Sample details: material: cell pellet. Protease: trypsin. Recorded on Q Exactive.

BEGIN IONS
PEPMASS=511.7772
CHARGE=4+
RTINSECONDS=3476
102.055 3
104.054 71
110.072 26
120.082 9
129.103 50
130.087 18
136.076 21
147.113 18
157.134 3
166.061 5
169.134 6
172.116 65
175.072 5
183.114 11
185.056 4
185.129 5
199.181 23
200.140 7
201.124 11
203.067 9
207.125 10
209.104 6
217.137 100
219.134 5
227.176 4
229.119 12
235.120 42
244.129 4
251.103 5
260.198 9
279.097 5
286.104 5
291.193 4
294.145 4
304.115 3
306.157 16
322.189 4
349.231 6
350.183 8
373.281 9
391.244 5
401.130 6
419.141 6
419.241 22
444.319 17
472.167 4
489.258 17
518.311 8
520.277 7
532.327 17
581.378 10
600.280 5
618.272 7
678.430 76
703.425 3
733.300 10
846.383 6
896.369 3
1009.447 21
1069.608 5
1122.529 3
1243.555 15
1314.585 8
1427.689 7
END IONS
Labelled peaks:
  147.113 y1
  260.198 y2
  373.281 y3
  444.319 y4
  581.378 y5
  291.193 y5(2+)
  678.430 y6
  1069.608 y9
  129.103 y1-18
  130.087 y1-17
  217.137 a2
  157.134 internal AL-28
  175.072 internal DS-28
  185.056 internal DS-18
  185.129 internal AL
  199.181 internal LL-28
  200.140 internal AK
  201.124 internal LD-28
  203.067 internal DS
  207.125 internal PH-28
  209.104 internal HA
  227.176 internal LL
  229.119 internal LD
  235.120 internal PH
  244.129 internal KD
  251.103 internal DY-28
  279.097 internal DY
  286.104 internal SDT-18
  304.115 internal SDT
  306.157 internal PHA
  322.189 internal HAL
  419.141 internal DSDT
  419.241 internal IPHA
  520.277 internal KDYI
  532.327 internal PHALL
  104.054 imm. M
  110.072 imm. H
  136.076 imm. Y
Match: MLLDSDTAKDYIPHALLK
Estimated confidence: 0.90
Also possible: none in contention
PTMs: none
Theoretical neutral mass: 2043.0711 Da
Precursor error: +4.2 ppm
Share of listed intensity explained: 73%
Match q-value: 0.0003
Protein: Amino acid permease (ycaM, A0A0B7GTE5)
Position in protein: 321-338
Precursor neutral mass: 2043.080 Da
Stretches of unproven order: M1-K9, D10-I12